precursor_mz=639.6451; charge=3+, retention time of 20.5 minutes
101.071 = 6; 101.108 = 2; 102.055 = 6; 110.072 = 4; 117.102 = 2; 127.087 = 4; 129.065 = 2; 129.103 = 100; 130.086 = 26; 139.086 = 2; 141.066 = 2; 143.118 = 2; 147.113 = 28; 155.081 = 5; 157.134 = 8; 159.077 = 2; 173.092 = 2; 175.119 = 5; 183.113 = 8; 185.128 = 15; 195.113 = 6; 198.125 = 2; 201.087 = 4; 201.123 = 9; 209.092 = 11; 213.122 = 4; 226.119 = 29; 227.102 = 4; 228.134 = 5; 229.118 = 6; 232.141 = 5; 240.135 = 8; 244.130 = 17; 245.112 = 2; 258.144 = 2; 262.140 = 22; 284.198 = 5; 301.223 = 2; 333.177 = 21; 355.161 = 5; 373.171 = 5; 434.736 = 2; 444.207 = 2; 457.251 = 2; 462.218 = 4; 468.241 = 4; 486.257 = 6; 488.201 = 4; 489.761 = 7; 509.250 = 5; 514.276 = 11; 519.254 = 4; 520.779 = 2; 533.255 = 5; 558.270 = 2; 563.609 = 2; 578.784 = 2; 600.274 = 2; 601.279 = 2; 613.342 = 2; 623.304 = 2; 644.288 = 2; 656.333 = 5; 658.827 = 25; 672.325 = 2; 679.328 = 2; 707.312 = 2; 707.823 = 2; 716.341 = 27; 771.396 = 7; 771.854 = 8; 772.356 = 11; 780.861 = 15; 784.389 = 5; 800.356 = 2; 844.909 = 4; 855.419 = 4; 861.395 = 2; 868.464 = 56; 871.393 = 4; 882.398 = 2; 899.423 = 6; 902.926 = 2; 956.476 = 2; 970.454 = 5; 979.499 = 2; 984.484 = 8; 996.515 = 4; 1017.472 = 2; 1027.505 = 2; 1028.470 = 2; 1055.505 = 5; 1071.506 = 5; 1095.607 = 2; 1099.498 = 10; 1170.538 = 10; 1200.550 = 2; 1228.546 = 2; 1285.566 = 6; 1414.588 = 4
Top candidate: LDKEN[Deamidated]ALDRAEQAEADK
Confidence: weak, 50%
Runners-up: LDKEN[Deamidated]AIDRAEQAEADK (weak, 50%)
Precursor neutral mass: 1915.913 Da
Assignments, taking the likeliest candidate:
m/z 101.071: Q immonium
m/z 101.108: K immonium
m/z 102.055: E immonium
m/z 129.103: y1-H2O
m/z 130.086: y1-NH3
m/z 147.113: y1
m/z 201.123: a2
m/z 229.118: b2
m/z 244.130: y2-H2O
m/z 245.112: y2-NH3
m/z 262.140: y2
m/z 333.177: y3
m/z 355.161: int DKE-H2O
m/z 373.171: int DKE
m/z 444.207: y4-H2O
m/z 462.218: y4
m/z 468.241: b4-H2O
m/z 486.257: b4
m/z 488.201: int DKEN[Deamidated]
m/z 509.250: y9 2+
m/z 533.255: y5
m/z 563.609: y15 3+
m/z 601.279: b5
m/z 623.304: y11 2+
m/z 644.288: y6-NH3
m/z 658.827: y12 2+
m/z 672.325: b6
m/z 707.823: y13-NH3 2+
m/z 716.341: y13 2+
m/z 771.854: y14-H2O 2+
m/z 772.356: y7-H2O
m/z 780.861: y14 2+
m/z 844.909: y15 2+
m/z 861.395: y8

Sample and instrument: Biological source: Homo sapiens. Sample conditions: material: primary fibroblasts; treatment: untreated control; extract: nuclear protein fraction; method: LC-MS/MS Q Exactive, data-dependent, label-free. The enzyme used for digestion was trypsin. Tandem mass spectra were obtained by HCD.